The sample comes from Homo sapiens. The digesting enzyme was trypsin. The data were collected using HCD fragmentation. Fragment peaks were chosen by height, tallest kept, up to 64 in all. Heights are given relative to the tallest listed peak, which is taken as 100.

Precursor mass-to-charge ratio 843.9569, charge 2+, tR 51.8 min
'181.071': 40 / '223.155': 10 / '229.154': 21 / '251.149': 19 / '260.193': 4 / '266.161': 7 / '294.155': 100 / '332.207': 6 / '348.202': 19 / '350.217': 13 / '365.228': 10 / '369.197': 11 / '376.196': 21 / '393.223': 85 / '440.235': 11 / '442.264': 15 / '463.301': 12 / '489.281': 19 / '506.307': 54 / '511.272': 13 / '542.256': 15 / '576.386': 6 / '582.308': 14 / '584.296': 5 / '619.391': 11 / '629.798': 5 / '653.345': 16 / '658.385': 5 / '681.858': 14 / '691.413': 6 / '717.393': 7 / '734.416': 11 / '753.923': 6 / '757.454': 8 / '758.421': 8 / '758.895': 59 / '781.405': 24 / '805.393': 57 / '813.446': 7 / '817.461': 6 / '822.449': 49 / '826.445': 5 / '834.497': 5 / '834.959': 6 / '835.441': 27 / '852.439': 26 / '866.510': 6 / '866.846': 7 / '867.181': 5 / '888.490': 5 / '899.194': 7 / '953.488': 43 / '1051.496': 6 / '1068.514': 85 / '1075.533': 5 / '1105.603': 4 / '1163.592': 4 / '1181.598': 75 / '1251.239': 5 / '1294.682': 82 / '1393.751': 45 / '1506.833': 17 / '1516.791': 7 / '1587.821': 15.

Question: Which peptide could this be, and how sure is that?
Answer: [Carbamyl]-HLVLLDTAQAAAAGHR - 99%

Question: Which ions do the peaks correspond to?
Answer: 369.20 y3+, 440.24 y4+, 511.27 y5+, 582.31 y6+, 653.35 y7+, 781.41 y8+, 852.44 y9+, 953.49 y10+, 1068.51 y11+, 1181.60 y12+, 1294.68 y13+, 1393.75 y14+, 1506.83 y15+, 753.92 y15++, 181.07 b1+, 294.16 b2+, 393.22 b3+, 506.31 b4+, 619.39 b5+, 734.42 b6+, 1105.60 b10+, 1051.50 y11-NH3+, 1163.59 y12-H2O+, 817.46 b7-H2O+, 888.49 b8-H2O+, 266.16 a2+, 365.23 a3+, 835.44 precursor-NH3++